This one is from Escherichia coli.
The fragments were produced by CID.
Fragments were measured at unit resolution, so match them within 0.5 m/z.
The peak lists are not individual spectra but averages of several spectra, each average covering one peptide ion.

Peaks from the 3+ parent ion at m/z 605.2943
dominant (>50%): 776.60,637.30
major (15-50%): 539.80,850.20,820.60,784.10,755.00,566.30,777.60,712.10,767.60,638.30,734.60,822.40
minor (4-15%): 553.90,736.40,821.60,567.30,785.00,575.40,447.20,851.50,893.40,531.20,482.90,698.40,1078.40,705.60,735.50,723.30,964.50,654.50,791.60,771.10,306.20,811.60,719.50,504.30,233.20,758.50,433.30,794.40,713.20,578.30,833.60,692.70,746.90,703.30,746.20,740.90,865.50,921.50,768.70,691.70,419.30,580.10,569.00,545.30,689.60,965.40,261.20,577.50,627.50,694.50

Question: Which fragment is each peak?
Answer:
y2 +MR 306.20
y3 +L 419.30
y4 +M(+15.99) 566.30
y5 +A 637.30
y6 +V 736.40
y8 +AN 921.50
b8 723.30
b9 +V 822.40
b10 +A 893.40
b10^2 447.20
b11 +A 964.50
b11^2 482.90
b12 +N 1078.40
b12^2 539.80
b15^2 +VAM(+15.99) 698.40
b16^2 +L 755.00
b17^2 +M 820.60
b12-NH3^2 or b12-H2O^2 531.20
y4 iso1 567.30
y5 iso1 638.30
b11 iso1 965.40

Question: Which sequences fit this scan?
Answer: GDAAHEAAVAANVAM(+15.99)LMR
Posterior probability: 0.98

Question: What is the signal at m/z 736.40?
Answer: The peak at m/z 736.40 belongs to y6, i.e. the last 6 residues (VAMLMR), charge 1+.